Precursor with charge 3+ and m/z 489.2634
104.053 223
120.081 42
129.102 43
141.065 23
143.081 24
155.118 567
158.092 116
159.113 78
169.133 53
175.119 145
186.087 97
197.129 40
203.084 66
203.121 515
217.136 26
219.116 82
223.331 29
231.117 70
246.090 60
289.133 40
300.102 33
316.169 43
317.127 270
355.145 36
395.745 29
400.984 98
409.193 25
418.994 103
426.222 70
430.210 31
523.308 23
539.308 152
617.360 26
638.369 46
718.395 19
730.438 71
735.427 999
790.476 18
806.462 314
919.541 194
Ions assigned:
* 175.119 = y1 +R
* 426.222 = y3 +NH
* 539.308 = y4 +I
* 638.369 = y5 +V
* 735.427 = y6 +P
* 806.462 = y7 +A
* 919.541 = y8 +L
* 231.117 = b2 +VM
* 158.092 = y1-17
* 409.193 = y3-17
* 718.395 = y6-17
* 203.121 = a2
* 169.133 = int. PV-28
* 186.087 = int. NA
* 197.129 = int. PV
* 203.084 = int. AM
* 246.090 = int. MN
* 316.169 = int. AML
* 317.127 = int. MNA
* 430.210 = int. NAML
* 104.053 = immonium M
Leading candidate: VMNAMLAPVINHR (prob. 99%)
Modified residues: none
Elemental formula: C63H108N20O16S2
Theoretical neutral mass: 1464.7694 Da
Precursor error: -0.7 ppm
Backbone bonds with an ion: 8 of 12
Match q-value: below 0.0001
Source protein: Uncharacterized aminotransferase OR putativesoluble hydrogenase, small subunit (NVIE_011960, A0A060HFQ8)
Organism: Nitrososphaera viennensis
Stretches of unproven order: V1-M2, N3-M5, N11-H12

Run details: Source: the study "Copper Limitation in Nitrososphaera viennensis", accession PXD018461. The biological material was derived from Nitrososphaera viennensis EN76. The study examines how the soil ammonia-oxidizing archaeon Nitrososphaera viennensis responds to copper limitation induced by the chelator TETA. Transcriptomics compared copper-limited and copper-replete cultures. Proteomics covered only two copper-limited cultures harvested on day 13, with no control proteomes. The peptides result from digestion with trypsin. For these measurements the instrument was Q Exactive Plus. Where isotope peaks gave a fragment's charge, it was converted to its singly charged m/z.